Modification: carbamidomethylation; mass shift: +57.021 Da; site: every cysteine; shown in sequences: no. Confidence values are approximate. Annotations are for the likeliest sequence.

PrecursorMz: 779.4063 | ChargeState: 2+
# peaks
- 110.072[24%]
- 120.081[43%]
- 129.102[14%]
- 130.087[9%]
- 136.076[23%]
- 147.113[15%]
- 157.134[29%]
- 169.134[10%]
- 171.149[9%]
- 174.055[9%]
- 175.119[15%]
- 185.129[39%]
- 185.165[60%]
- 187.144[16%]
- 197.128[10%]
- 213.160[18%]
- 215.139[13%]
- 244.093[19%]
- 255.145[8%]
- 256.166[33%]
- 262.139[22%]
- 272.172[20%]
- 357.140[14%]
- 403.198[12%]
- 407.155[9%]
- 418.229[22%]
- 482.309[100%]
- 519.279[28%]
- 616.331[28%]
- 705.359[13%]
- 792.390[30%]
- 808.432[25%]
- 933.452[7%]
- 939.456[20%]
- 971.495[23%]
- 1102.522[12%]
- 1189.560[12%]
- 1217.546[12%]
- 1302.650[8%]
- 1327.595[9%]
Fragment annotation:
- 175.119: y1
- 272.172: y2
- 482.309: y4
- 808.432: y8
- 971.495: y9
- 1189.560: y10
- 1302.650: y11
- 185.129: b2
- 256.166: b3
- 255.145: y2-NH3
- 157.134: a2
- 403.198: internal ALW(diox)
- 136.076: Imm-Y
Likeliest peptide: ALALW(diox)YGGPDPLPR - low, 45% or AIALW(diox)YGGPDPLPR - low, 45%
These differ only by I and L, which have the same mass.

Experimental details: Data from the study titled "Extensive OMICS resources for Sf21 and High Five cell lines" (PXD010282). The study covers Spodoptera frugiperda and Trichoplusia ni. The sample: strain: Sf21; material: cells; extract: tryptic peptides, high pH reversed-phase prefractionated; method: MaxQuant Andromeda peak list, HCD FTMS. The enzyme used for digestion was trypsin. The peak lists were processed by MaxQuant, which moves fragments of known charge to their 1+ m/z.